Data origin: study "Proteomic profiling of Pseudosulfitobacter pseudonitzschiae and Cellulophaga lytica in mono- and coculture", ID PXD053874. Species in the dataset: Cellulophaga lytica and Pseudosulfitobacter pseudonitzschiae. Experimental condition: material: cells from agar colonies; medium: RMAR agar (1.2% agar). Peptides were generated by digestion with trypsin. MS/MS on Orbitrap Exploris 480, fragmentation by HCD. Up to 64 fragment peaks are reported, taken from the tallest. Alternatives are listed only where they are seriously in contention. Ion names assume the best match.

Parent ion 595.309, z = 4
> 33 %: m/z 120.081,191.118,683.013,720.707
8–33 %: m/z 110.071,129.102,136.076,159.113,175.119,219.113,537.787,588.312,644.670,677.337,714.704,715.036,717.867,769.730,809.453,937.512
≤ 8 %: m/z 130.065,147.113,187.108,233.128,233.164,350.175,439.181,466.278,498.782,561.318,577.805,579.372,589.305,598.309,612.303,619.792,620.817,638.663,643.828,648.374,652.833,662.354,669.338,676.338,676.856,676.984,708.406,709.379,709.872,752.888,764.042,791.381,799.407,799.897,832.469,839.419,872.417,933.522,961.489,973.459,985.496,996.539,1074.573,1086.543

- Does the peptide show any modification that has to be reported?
  None.

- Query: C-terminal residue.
  Arginine (R)

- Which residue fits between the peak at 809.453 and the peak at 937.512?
  Peak-to-peak difference 128.059; matches glutamine (Q), residue mass 128.059.

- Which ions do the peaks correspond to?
  y1: 175.119
y3: 466.278
y5: 708.406
y6: 809.453
y7: 937.512
y9^2+: 588.312
y11^2+: 709.379
y12^2+: 752.888
y16^3+: 644.670
y17^3+: 683.013
y18^3+: 720.707
y19^3+: 769.730
b2: 219.113
b10: 1074.573
b10^2+: 537.787
b12^2+: 652.833
b12-H2O^2+: 643.828
a2: 191.118
int. VS-CO: 159.113
int. VS: 187.108
H immonium: 110.071
F immonium: 120.081
Y immonium: 136.076

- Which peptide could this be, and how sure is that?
  1. AFIDGRDVSLETHQTELYKR: 0.99

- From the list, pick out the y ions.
  y1, y3, y5, y6, y7, y9, y11, y12, y16, y17, y18 and y19.

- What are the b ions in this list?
  b2, b10 and b12.